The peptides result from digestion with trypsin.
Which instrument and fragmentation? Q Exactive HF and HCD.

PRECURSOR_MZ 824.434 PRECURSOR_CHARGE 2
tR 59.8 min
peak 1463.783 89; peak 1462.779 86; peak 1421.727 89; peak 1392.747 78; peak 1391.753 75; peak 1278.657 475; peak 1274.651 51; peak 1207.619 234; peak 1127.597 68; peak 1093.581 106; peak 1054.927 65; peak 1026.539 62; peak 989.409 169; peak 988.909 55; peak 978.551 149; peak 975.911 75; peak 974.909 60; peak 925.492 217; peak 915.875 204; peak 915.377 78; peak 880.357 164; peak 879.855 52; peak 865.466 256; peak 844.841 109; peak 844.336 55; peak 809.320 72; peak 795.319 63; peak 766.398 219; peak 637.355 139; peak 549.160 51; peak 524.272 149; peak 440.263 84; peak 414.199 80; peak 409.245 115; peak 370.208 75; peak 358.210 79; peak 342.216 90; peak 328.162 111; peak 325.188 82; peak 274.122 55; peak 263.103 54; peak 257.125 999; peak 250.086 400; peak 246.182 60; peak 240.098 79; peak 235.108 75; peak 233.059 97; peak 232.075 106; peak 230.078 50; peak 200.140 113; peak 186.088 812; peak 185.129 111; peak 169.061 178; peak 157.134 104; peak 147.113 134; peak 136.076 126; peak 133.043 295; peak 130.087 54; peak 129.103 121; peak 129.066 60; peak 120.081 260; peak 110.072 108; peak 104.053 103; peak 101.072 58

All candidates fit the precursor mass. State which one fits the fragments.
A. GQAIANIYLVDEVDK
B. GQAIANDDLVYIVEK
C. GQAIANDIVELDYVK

GQAIANDIVELDYVK, option C.

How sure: very strong, 99%
Matched peaks:
m/z 101.072: imm(Q)
m/z 129.103: y1-H2O
m/z 130.087: y1-NH3
m/z 136.076: imm(Y)
m/z 147.113: y1
m/z 157.134: internal-AI-CO
m/z 169.061: b2-NH3
m/z 185.129: internal-AI
m/z 186.088: b2
m/z 230.078: internal-ND
m/z 240.098: b3-NH3
m/z 246.182: y2
m/z 257.125: b3
m/z 342.216: a4
m/z 370.208: b4
m/z 409.245: y3
m/z 414.199: internal-IAND
m/z 524.272: y4
m/z 637.355: y5
m/z 766.398: y6
m/z 865.466: y7
m/z 978.551: y8
m/z 1093.581: y9
m/z 1207.619: y10
m/z 1278.657: y11
m/z 1391.753: y12
m/z 1392.747: y12 isotope
m/z 1462.779: y13
m/z 1463.783: y13 isotope